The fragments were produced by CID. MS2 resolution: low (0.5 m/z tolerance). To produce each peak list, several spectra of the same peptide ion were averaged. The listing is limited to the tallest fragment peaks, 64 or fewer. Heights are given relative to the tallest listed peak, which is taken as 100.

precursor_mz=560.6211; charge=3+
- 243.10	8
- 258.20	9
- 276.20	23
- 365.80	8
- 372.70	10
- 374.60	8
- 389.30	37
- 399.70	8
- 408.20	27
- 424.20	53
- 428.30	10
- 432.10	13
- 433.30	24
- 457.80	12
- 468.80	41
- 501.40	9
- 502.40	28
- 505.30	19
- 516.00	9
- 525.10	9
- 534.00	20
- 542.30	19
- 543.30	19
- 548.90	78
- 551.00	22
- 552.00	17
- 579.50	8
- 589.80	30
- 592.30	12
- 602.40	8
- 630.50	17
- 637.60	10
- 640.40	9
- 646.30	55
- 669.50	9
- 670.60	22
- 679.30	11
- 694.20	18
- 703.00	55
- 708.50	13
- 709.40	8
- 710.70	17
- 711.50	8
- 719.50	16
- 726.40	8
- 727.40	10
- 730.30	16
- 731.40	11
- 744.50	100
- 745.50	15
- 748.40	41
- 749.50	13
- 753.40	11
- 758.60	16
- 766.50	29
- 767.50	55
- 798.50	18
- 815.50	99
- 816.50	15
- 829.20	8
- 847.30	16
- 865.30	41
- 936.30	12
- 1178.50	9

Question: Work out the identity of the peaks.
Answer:
y2+ 276.20
y3+ 389.30
y4+ 502.40
y5+ 630.50
y6+ 744.50
y7+ 815.50
y7++ 408.20
y8++ 457.80
y9++ 501.40
y13++ 719.50
b2+ 243.10
b4+ 505.30
b5+ 592.30
b6+ 679.30
b7+ 766.50
b8++ 433.30
b9++ 468.80
b11+ 1178.50
b11++ 589.80
b12++ 646.30
b13++ 703.00
b14++ 767.50
y2-H2O+ 258.20
y7-NH3+ 798.50
y11-H2O++ 579.50
b7-H2O+ 748.40
b8-H2O++ 424.20
b12-H2O++ 637.60
b14-H2O++ 758.60
y6+ isotope 745.50
b7-H2O+ isotope 749.50
y7+ isotope 816.50

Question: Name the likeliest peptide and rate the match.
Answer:
1. LEDFSSSVANQLLEK (99%)

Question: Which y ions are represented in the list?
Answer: y2, y3, y4, y5, y6, y7, y8, y9 and y13.